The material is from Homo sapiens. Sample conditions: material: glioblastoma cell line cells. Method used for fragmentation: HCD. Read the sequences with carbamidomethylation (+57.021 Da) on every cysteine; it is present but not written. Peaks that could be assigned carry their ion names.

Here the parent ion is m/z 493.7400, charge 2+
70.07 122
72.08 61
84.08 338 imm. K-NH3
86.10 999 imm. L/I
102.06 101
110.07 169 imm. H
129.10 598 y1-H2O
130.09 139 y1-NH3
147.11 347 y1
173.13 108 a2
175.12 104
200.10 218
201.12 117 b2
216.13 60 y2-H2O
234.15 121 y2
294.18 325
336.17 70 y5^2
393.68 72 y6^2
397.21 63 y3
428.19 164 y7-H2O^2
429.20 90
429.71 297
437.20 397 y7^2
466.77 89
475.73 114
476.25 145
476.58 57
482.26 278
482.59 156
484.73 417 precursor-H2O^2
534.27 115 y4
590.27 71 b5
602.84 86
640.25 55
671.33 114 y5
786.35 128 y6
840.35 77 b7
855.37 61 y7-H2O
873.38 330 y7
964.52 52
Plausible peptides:
* ISDHHYSK, probability 0.99
Modified residues: none
Theoretical neutral mass: 985.4617 Da
Intensity explained: 68%
Bond coverage: 7 of 7
Protein: Interleukin-1 beta (IL1B, P01584)
Species: Homo sapiens
Measured neutral mass: 985.465 Da
Residues the ladder does not order: none